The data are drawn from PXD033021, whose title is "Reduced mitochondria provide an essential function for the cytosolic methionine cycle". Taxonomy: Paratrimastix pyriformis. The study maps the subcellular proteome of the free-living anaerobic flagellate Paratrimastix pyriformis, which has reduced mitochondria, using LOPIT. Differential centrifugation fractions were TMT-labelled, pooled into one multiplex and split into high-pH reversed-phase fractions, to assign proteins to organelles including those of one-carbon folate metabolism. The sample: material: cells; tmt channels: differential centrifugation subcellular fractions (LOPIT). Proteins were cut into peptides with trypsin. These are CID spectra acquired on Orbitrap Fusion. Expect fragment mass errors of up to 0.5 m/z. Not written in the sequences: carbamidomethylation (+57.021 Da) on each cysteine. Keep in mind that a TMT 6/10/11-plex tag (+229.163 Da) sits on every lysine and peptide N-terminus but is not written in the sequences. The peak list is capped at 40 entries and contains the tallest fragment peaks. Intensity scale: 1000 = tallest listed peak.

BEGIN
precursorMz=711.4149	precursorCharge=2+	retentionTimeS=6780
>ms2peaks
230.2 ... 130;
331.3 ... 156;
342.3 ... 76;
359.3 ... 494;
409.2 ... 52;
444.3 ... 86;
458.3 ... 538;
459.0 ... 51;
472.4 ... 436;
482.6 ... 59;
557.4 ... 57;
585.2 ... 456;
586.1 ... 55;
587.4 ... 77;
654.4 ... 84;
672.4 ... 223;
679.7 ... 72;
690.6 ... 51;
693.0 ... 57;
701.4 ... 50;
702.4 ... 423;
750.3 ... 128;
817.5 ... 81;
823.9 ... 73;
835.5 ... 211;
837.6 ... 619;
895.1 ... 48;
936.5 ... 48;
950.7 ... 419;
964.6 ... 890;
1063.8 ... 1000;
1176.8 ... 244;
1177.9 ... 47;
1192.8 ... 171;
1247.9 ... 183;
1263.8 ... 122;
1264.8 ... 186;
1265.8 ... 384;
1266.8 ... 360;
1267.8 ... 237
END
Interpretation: ELLSYEVLAR
Estimated probability: 99%
Mods: only the fixed ones; Calculated mass: 1420.8129 Da; Precursor mass error: +1.7 ppm; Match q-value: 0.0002; Source protein: Calcium-binding protein 39 (PAPYR_3009, A0ABQ8UNK6); Position in protein: 148-157; Taxon: Paratrimastix pyriformis; Precursor neutral mass: 1420.815 Da; Residues whose order the peaks leave open: V7-L8
Identified fragments: a1 at 331.3, y3-NH3 at 342.3, y3 or b1 at 359.3, a2 at 444.3, y4 at 458.3, b2 at 472.4, a3 at 557.4, b3 at 585.2, b3 isotope at 586.1, y5 at 587.4, b4-H2O at 654.4, b4 at 672.4, prec-H2O++ at 702.4, y6 at 750.3, b5-H2O at 817.5, b5 at 835.5, y7 at 837.6, a6 at 936.5, y8 at 950.7, b6 at 964.6, y9 at 1063.8, b8 at 1176.8, b8 isotope at 1177.9, b9 at 1247.9